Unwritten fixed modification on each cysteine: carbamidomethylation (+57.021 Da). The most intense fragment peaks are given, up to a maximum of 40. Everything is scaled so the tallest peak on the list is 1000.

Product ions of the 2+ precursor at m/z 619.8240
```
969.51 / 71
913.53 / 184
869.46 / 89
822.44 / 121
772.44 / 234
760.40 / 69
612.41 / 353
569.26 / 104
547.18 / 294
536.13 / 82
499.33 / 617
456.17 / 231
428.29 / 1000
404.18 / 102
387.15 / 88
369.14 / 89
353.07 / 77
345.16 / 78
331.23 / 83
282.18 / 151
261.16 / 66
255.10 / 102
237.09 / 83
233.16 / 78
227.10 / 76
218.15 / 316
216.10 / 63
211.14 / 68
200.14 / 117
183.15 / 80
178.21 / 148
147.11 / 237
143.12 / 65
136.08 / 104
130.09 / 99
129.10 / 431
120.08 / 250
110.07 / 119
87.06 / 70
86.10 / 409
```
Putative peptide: unidentified
Neutral mass: 1237.633 Da

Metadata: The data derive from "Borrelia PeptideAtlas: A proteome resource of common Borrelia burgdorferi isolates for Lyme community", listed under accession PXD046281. The sample comes from Borreliella burgdorferi. Recorded for this sample: run type: fraction series; strain: B31-5A4; extract: total proteome, high pH reversed-phase fractionation; fraction: fraction 11.